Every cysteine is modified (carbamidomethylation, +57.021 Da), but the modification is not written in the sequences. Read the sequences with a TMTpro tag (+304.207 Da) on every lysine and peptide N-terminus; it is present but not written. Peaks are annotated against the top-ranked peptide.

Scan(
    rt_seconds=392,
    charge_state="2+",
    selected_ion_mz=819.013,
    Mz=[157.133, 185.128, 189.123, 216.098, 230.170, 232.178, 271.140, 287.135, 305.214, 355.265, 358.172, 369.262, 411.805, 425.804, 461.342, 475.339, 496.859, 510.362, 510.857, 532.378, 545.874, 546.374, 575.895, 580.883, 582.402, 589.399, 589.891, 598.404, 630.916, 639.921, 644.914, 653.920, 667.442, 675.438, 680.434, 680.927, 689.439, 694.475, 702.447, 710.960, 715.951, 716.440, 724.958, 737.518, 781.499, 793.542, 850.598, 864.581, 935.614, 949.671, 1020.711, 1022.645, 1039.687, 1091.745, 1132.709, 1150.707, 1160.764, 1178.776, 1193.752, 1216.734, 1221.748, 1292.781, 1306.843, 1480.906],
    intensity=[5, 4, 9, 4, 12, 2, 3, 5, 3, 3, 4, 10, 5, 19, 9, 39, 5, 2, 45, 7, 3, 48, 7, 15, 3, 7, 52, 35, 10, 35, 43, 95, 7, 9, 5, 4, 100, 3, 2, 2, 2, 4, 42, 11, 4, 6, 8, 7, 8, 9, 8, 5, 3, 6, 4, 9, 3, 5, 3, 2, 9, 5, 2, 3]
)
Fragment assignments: 157.133 -> internal AL-CO, 185.128 -> internal AL, 189.123 -> y(2), 216.098 -> internal SQ, 271.140 -> internal QAA, 287.135 -> internal ASQ, 305.214 -> tag ion, 358.172 -> internal AASQ, 546.374 -> b(5)^2+, 580.883 -> b(6)-H2O^2+, 589.891 -> b(6)^2+, 644.914 -> b(7)-H2O^2+, 653.920 -> b(7)^2+, 680.434 -> b(8)-H2O^2+, 680.927 -> b(8)-NH3^2+, 689.439 -> b(8)^2+, 715.951 -> b(9)-H2O^2+, 716.440 -> b(9)-NH3^2+, 724.958 -> b(9)^2+, 737.518 -> b(1), 781.499 -> b(10)^2+, 850.598 -> b(2), 949.671 -> b(3), 1020.711 -> b(4), 1091.745 -> b(5), 1160.764 -> b(6)-H2O, 1178.776 -> b(6), 1306.843 -> b(7)
Possible sequences:
1) KLVAASQAALG 99%
Modified residues: only the fixed ones
Monoisotopic mass: 1636.0169 Da
Explained intensity: 59%
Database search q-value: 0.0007
From protein: Albumin (ALB, P02768)
Protein positions: 598-608
Taxon: Homo sapiens
Observed mass: 1636.011 Da
Termini: one end was not made by the enzyme

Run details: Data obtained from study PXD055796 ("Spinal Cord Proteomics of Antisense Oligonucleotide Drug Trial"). organism=Homo sapiens. The sample: run type: fraction series; material: spinal cord tissue; extract: high-pH reversed-phase peptide fraction; fraction: 28. Cleaved with trypsin. Fragmentation was carried out by HCD, with Orbitrap Astral as the instrument.